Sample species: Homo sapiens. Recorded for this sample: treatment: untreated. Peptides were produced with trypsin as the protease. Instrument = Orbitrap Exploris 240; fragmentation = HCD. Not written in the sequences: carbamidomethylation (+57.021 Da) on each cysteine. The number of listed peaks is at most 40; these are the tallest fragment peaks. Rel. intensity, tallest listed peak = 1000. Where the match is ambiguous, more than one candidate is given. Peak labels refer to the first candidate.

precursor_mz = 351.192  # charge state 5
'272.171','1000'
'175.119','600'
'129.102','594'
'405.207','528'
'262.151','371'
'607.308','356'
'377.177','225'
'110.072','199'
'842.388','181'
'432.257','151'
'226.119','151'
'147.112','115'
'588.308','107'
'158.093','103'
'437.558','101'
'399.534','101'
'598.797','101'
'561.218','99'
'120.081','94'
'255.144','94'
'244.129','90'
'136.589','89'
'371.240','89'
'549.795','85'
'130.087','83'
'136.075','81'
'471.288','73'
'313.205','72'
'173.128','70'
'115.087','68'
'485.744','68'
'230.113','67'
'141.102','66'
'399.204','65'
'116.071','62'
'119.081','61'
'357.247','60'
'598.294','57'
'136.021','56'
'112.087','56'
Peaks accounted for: 175.119: y1+ +R, 272.171: y2+ +P, 136.589: y2++, 371.240: y3+ +V, 244.129: b2+ +DK, 549.795: b10++, 607.308: b11++ +D, 405.207: b11+++, 437.558: b12+++ +P, 158.093: y1-NH3+, 255.144: y2-NH3+, 226.119: b2-H2O+, 598.797: b11-NH3++, 110.072: immonium H, 112.087: immonium R-NH3
Call: DKKPALGNHHDPAVPR [90%]
Molecular formula: C76H122N26O22
Matched intensity: 54%
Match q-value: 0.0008
Organism: Homo sapiens
Neutral mass: 1750.924 Da